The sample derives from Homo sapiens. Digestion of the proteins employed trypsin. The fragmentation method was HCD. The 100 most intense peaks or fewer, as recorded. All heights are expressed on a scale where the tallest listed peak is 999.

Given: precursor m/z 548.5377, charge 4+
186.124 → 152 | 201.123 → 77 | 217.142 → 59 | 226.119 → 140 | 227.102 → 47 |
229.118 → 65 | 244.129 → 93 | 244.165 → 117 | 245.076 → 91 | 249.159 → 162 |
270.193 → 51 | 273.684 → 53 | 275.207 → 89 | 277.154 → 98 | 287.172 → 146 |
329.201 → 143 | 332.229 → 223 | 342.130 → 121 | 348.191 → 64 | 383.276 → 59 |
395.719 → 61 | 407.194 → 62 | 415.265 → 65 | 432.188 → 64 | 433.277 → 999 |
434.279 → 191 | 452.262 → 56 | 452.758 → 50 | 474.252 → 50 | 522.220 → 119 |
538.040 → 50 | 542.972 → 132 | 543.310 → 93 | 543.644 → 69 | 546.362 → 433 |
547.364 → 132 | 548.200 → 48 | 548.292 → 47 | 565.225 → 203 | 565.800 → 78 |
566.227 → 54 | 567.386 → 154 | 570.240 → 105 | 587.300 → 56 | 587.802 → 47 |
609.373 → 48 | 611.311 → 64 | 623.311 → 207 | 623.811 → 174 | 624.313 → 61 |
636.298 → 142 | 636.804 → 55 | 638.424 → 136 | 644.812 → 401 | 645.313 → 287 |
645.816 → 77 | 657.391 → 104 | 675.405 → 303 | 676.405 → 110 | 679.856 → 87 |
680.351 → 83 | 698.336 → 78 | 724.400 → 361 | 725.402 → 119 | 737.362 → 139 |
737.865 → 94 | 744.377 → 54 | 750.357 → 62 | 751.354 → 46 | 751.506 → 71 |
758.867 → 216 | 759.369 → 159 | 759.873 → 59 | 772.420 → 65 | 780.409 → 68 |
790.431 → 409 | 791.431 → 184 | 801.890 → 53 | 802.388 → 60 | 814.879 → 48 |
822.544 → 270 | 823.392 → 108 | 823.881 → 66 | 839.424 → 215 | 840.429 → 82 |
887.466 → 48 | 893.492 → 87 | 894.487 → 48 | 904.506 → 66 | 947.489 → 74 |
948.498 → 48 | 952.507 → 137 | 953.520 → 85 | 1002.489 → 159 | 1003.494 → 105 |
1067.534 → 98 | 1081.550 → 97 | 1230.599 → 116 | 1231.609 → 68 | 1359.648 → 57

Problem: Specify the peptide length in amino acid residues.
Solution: Number of residues: 18.

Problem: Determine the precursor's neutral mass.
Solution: The neutral mass is 2190.122 Da, from (m/z − 1.00728) × 4.

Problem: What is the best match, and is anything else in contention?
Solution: [Carbamyl]-DKYDIRIPEDLDEITGKK - confident, 99%

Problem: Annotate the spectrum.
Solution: 186.124 is int. GK | 201.123 is int. DI-CO | 217.142 is y4++ | 227.102 is int. PE | 229.118 is int. DI | 245.076 is int. ED | 270.193 is int. IR | 273.684 is y5++ | 275.207 is y2+ | 287.172 is int. TGK | 329.201 is y6-H2O++ | 332.229 is y3+ | 342.130 is int. PED | 383.276 is int. IRI | 395.719 is y7++ | 407.194 is int. KYD | 415.265 is y4-H2O+ | 432.188 is b3-H2O+ | 433.277 is y4+ | 434.279 is y4+ 13C | 452.262 is y8++ | 474.252 is b7++ | 542.972 is y14+++ | 543.310 is y14+++ 13C | 543.644 is y14+++ 13C2 | 546.362 is y5+ | 547.364 is y5+ 13C | 565.225 is b4+ | 566.227 is b4+ 13C | 570.240 is int. PEDLD | 587.300 is b9++ | 587.802 is b9++ 13C | 636.298 is b10-NH3++ | 636.804 is b10-NH3++ 13C | 644.812 is b10++ | 645.313 is b10++ 13C | 645.816 is b10++ 13C2 | 657.391 is y6-H2O+ | 675.405 is y6+ | 676.405 is y6+ 13C | 750.357 is b12-NH3++ | 758.867 is b12++ | 759.369 is b12++ 13C | 759.873 is b12++ 13C2 | 772.420 is y7-H2O+ | 790.431 is y7+ | 791.431 is y7+ 13C | 814.879 is b13-NH3++ | 823.392 is b13++ | 947.489 is b7+ | 948.498 is b7+ 13C

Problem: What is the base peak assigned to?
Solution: m/z 433.277 is labelled y4+, which refers to the last 4 residues (TGKK), charge 1+.

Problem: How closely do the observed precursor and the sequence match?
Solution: The m/z should be 548.5365 in theory, so the error is +2.2 ppm.

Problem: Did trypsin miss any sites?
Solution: The peptide has 3, after K2, R6 and K17.